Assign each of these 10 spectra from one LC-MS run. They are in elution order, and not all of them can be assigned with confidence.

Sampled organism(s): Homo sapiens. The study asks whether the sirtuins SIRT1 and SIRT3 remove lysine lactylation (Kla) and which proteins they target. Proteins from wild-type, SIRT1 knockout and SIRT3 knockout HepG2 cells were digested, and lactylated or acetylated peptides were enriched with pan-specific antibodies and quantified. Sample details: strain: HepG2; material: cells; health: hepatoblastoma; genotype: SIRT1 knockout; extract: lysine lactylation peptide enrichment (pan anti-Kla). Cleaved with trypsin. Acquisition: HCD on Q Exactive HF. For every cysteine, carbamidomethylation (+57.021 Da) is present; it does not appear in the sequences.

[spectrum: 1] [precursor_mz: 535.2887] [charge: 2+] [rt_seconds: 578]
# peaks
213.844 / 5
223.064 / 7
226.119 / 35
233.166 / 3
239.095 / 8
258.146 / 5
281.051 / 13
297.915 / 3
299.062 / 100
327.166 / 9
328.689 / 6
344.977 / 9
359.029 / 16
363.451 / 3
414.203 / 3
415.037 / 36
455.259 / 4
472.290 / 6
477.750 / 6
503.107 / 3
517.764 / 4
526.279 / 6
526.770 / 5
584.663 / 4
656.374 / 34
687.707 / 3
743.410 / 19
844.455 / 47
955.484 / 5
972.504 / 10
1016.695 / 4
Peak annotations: y3 = 472.290, y5 = 656.374, y5(2+) = 328.689, y6 = 743.410, y7 = 844.455, y8 = 972.504, b2 = 226.119, b3 = 327.166, b4 = 414.203, y3-NH3 = 455.259, y8-NH3 = 955.484, y8-H2O(2+) = 477.750, p-H2O(2+) = 526.279, p-NH3(2+) = 526.770
Plausible peptides:
1. PQTSPSPK[+72.0211]R (high, 90%)
Mods: lactylation on K8
Mass error: +6.0 ppm
Cleavages seen: 5 of 8
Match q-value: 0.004
Precursor neutral mass: 1068.563 Da

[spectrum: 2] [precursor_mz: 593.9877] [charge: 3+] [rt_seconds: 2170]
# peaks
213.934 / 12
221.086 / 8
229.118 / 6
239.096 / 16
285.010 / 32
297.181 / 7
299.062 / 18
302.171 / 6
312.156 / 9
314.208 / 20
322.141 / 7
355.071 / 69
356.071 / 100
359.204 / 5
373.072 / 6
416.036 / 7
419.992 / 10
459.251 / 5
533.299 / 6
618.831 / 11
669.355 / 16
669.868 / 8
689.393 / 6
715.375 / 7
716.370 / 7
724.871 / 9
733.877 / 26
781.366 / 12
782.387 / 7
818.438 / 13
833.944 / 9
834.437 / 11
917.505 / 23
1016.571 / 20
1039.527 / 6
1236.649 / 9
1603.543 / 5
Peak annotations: y5 = 533.299, y6 = 689.393, y7 = 818.438, y8 = 917.505, y8(2+) = 459.251, y9 = 1016.571, y11 = 1236.649, y11(2+) = 618.831, y12(2+) = 669.355, y13(2+) = 733.877, y14(2+) = 833.944, b2 = 314.208, b12(2+) = 716.370, y13-H2O(2+) = 724.871, b2-NH3 = 297.181, internal TGY = 322.141
Plausible peptides:
1. LK[+72.0211]ETGYVVERPSTTK (moderate, 75%)
Precursor neutral mass: 1778.941 Da

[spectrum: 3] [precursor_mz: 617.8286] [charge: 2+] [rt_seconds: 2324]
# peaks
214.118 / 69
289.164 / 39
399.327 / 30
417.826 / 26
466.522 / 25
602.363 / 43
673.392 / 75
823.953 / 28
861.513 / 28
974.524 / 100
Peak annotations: y3 = 289.164, y5 = 602.363, y6 = 673.392, y9 = 974.524
Plausible peptides:
1. LM[+15.9949]DSVALK[+72.0211]GGR (low, 40%)
Precursor neutral mass: 1233.643 Da

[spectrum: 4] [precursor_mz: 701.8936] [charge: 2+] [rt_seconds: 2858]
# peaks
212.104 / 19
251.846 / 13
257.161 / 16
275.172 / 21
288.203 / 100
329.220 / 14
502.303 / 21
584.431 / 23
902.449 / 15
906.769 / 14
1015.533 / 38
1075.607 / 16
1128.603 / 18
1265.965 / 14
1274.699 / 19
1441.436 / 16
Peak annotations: y2 = 275.172, y10 = 1274.699, b2 = 329.220, b8 = 1015.533, b9 = 1128.603, y2-H2O = 257.161
Plausible peptides:
1. KK[+72.0211]DLSLEEIQK (very low, 30%)
2. K[+72.0211]KDLSLEEIQK (very low, 5%)
Precursor neutral mass: 1401.773 Da

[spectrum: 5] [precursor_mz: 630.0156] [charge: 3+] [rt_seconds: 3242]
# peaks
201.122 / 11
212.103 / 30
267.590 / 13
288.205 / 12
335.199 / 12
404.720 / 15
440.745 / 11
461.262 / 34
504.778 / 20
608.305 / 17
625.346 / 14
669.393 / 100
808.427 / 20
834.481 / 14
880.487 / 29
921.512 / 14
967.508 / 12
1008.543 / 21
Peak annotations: y6 = 669.393, y6(2+) = 335.199, y8 = 880.487, y8(2+) = 440.745, y9 = 967.508, b6 = 608.305, b7 = 808.427, b7(2+) = 404.720, b8 = 921.512, b8(2+) = 461.262, b9 = 1008.543, b9(2+) = 504.778, internal LS = 201.122, internal PN = 212.103
Plausible peptides:
1. GRPPAEK[+72.0211]LSPNPPNLTK (low, 40%)
Precursor neutral mass: 1887.025 Da

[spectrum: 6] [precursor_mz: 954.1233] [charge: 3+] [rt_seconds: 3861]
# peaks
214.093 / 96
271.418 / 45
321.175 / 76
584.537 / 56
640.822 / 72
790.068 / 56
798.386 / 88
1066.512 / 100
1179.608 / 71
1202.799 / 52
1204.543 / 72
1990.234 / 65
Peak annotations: y3 = 321.175, y7 = 798.386, y10 = 1204.543, b9 = 1066.512, b10 = 1179.608, b11(2+) = 640.822
Plausible peptides:
1. TVNK[+72.0211]HGDEIITSTTSNYETQTFSSK (very low, 35%)
Precursor neutral mass: 2859.348 Da

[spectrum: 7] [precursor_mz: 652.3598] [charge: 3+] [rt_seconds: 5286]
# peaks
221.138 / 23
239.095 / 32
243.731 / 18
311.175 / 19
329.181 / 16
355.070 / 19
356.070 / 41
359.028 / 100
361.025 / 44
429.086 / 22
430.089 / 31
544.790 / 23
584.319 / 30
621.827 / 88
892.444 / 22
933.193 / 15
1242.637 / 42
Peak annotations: y7 = 892.444, y9(2+) = 544.790, y11 = 1242.637, y11(2+) = 621.827, b4 = 329.181, b4-H2O = 311.175
Plausible peptides:
1. TGLGLASLPGPVK[+72.0211]SYSHAK (very low, 30%)
Precursor neutral mass: 1954.058 Da

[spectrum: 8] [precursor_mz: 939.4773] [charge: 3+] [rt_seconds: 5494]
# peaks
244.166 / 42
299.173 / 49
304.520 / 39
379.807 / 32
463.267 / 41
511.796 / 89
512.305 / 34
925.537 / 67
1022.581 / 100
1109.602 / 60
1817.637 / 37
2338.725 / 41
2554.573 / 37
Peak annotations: -
Plausible peptides: unidentified
Precursor neutral mass: 2815.410 Da

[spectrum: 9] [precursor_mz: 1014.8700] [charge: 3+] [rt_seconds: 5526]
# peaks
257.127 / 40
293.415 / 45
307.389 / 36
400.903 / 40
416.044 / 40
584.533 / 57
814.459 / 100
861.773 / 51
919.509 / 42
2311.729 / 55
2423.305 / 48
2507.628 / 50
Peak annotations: y15(2+) = 814.459, y17(2+) = 919.509, b3 = 257.127, b24 = 2423.305
Plausible peptides:
1. ANAAAM[+15.9949]CAK[+72.0211]AGVPLPPNLKPAPPPTIEEK selected as M+1 (low, 40%)
Precursor neutral mass: 3041.588 Da (M+1 peak)

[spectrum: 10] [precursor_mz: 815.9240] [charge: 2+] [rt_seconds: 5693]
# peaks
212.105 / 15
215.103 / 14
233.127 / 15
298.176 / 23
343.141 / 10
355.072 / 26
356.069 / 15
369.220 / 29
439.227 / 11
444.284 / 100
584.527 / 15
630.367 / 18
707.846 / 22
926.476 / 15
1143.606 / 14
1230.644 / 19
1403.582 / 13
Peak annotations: y3 = 444.284, y4 = 630.367, y9 = 1143.606, y10 = 1230.644, b2 = 215.103, y7-NH3 = 926.476, internal PK[+72.0211] = 298.176
Plausible peptides:
1. DVWSSIQGQWPK[+72.0211]K (very low, 35%)
Precursor neutral mass: 1629.833 Da